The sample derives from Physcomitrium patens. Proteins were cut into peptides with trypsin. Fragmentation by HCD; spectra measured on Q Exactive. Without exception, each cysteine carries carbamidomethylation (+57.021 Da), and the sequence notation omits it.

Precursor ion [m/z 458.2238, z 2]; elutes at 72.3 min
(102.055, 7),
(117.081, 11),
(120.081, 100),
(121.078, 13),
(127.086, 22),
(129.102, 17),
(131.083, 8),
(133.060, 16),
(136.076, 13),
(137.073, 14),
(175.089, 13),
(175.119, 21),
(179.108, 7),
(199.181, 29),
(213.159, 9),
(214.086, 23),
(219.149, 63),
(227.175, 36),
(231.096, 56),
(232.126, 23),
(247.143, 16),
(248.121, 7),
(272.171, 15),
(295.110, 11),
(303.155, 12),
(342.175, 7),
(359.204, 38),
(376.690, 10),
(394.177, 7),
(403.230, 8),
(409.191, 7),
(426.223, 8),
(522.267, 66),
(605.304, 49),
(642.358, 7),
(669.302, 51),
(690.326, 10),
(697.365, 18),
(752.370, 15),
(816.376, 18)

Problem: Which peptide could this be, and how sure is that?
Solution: {"VFM(+15.99)YPSR": "confident"}

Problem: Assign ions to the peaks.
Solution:
120.081 → immonium F
522.267 → y4
219.149 → a2
669.302 → y5
605.304 → y5-64
359.204 → y3
175.119 → y1
816.376 → y6
247.143 → b2
752.370 → y6-64
136.076 → immonium Y
295.110 → int. FM(+15.99)
426.223 → p-64^2
394.177 → b3
342.175 → y3-17

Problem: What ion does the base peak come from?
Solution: mz=120.081; ion=immonium F; description=the immonium ion of phenylalanine

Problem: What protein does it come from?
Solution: Ribosomal protein L35Ae (LOC112280209, A0A7I4DFM6), residues 134 to 140; the same sequence is also encoded elsewhere (other genes: 3).